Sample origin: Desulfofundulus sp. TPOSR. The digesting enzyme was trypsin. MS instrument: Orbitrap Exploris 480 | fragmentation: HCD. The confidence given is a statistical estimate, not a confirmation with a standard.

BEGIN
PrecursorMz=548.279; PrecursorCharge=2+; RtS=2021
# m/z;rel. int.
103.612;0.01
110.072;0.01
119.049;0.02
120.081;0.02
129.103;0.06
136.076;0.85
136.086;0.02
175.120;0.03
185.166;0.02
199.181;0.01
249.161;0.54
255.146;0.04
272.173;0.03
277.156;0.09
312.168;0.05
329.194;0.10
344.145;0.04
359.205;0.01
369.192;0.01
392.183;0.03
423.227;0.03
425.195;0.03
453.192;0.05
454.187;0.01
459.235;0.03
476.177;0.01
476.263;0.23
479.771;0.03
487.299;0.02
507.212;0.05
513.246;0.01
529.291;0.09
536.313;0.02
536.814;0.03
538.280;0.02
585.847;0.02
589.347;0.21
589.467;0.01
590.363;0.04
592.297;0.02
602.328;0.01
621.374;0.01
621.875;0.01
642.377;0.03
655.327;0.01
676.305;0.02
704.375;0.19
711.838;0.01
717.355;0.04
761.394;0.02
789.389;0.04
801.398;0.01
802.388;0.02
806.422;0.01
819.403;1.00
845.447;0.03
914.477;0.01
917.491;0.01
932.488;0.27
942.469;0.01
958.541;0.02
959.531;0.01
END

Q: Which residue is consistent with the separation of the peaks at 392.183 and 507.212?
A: Delta = 115.029; match: aspartate (D) (residue mass 115.027).

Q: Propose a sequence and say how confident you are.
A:
1. YLDDIFGPR (confidence 99%)

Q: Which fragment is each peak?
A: 120.081 -> imm F; 136.076 -> imm Y; 175.120 -> y1; 249.161 -> a2; 255.146 -> y2-17; 272.173 -> y2; 277.156 -> b2; 312.168 -> y3-17; 329.194 -> y3; 344.145 -> internal-LDD; 392.183 -> b3; 459.235 -> y4-17; 476.263 -> y4; 507.212 -> b4; 589.347 -> y5; 704.375 -> y6; 801.398 -> y7-18; 819.403 -> y7; 914.477 -> y8-18; 932.488 -> y8
Another precursor seems to contribute: RPDGSYIKFDENAAVIIKDDKSPR (5+, m/z 547.69): 359.205 -> y3; 369.192 -> b3; 487.299 -> y4; 513.246 -> b5; 602.328 -> y5; 676.305 -> b6; 717.355 -> y6; 789.389 -> b7; 845.447 -> y7; 917.491 -> b8; 958.541 -> y8